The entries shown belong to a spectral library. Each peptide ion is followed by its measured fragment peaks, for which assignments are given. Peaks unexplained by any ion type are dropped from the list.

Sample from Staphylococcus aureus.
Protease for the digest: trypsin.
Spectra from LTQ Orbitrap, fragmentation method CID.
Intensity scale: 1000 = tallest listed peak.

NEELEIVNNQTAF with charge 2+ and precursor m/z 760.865
373.135[55] = b(3)
486.219[114] = b(4)
580.273[85] = y(5)
615.262[538] = b(5)
694.315[871] = y(6)
710.333[48] = b(6)-H2O
711.323[67] = b(6)-NH3
728.346[1000] = b(6)
751.864[93] = p-H2O^2
793.384[965] = y(7)
809.404[66] = b(7)-H2O
810.388[184] = b(7)-NH3
827.414[838] = b(7)
906.468[673] = y(8)
941.458[153] = b(8)
1035.510[174] = y(9)
1055.497[51] = b(9)
1183.560[110] = b(10)
1284.604[100] = b(11)
1355.642[60] = b(12)
Certainty: 0.99

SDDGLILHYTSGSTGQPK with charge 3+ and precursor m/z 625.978
429.245[319] = y(4)
488.198[265] = b(5)
530.293[190] = y(5)
549.266[155] = b(10)-H2O^2
558.272[424] = b(10)^2
581.778[239] = y(11)^2
592.783[269] = b(11)-H2O^2
601.283[285] = b(6)
617.323[227] = y(6)
638.321[528] = y(12)^2
674.346[440] = y(7)
685.857[157] = y(13)-H2O^2
686.352[215] = y(13)-NH3^2
694.861[707] = y(13)^2
715.332[239] = b(14)-H2O^2
724.337[171] = b(14)^2
743.368[122] = y(8)-H2O
761.377[711] = y(8)
779.914[282] = y(15)^2
816.879[393] = b(16)^2
828.921[191] = y(16)-NH3^2
837.427[1000] = y(16)^2
Certainty: 0.90